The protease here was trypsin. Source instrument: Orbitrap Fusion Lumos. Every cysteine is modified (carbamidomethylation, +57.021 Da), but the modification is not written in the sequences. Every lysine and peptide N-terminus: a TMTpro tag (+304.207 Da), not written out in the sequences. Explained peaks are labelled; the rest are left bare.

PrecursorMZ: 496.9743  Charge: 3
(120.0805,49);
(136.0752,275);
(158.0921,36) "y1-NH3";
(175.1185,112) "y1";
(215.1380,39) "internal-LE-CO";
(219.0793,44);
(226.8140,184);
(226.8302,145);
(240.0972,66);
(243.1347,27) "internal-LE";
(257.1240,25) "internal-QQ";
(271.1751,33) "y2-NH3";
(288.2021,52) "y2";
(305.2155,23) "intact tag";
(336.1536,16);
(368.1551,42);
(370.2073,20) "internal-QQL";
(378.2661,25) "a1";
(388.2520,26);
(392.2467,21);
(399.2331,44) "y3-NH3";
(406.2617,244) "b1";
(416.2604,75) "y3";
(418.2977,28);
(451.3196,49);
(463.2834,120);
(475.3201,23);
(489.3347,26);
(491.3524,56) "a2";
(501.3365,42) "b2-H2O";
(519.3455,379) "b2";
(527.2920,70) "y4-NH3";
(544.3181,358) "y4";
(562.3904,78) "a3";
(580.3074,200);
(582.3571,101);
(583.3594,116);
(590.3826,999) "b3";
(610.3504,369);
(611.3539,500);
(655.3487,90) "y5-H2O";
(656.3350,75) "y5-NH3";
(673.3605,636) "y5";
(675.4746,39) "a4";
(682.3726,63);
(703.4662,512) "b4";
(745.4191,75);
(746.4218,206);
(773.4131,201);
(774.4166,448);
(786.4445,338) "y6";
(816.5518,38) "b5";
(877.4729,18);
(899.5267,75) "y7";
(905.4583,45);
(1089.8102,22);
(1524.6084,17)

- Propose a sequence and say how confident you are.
  TLALLEQQLR (99%)

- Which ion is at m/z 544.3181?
  The signal at m/z 544.3181 is annotated y4: the last 4 residues (QQLR), charge 1+.

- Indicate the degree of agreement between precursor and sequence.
  m/z (calc) = 496.9738; error = +1.0 ppm.